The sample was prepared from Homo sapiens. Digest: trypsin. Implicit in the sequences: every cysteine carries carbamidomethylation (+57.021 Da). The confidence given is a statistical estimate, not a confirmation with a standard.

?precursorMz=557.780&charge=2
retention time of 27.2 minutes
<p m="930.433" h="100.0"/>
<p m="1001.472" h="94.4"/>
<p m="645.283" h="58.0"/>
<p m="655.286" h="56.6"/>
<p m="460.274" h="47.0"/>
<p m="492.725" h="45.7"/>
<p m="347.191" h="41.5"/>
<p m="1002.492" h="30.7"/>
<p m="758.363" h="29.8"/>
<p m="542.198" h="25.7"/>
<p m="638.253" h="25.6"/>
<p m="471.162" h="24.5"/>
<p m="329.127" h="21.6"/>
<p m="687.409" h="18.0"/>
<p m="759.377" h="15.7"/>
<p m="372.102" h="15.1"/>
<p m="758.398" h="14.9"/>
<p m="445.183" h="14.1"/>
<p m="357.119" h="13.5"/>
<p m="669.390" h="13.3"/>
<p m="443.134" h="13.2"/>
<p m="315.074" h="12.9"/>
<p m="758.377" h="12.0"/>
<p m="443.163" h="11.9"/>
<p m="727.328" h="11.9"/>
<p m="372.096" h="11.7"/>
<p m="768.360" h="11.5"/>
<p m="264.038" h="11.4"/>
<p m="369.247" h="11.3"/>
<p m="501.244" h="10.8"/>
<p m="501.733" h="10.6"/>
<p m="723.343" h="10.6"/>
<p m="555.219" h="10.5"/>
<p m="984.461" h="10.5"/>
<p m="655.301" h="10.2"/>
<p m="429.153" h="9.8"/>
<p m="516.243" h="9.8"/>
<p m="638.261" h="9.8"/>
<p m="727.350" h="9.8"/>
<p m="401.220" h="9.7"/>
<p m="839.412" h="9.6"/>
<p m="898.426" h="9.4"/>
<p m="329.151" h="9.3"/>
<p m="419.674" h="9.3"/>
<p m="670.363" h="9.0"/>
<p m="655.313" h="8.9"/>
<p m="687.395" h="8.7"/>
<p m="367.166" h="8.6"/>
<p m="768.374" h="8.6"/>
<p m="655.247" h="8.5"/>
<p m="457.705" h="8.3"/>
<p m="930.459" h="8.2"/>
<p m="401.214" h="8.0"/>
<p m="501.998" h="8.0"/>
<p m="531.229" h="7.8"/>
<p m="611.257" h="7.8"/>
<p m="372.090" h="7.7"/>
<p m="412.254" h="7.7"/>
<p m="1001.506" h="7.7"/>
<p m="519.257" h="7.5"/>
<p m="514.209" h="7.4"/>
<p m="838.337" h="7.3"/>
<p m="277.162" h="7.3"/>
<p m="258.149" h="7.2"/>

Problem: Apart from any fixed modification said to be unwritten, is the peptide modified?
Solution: Yes, record phosphorylation on Y3.

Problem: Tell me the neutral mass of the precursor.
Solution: 1113.545 Da, found by subtracting 1.00728 from the m/z and multiplying the difference by 2.

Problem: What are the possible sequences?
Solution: LAY(+79.97)QVLAEK
Est. probability: 0.99

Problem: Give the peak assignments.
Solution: {"930.433": "y7", "1001.472": "y8", "655.286": "b5", "460.274": "y4", "492.725": "y8-NH3²⁺", "347.191": "y3", "471.162": "Y(+79.97)QV internal", "687.409": "y6", "669.390": "y6-H2O", "443.134": "AY(+79.97)Q internal", "315.074": "AY(+79.97) internal", "372.096": "Y(+79.97)Q internal", "501.244": "y8²⁺", "984.461": "y8-NH3", "638.261": "b5-NH3", "839.412": "b7", "768.374": "b6", "412.254": "QVLA internal", "258.149": "y2-H2O"}

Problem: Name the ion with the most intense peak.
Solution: m/z 930.433 is y7: the last 7 residues (YQVLAEK), charge 1+.

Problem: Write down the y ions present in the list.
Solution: y3, y4, y6, y7 and y8.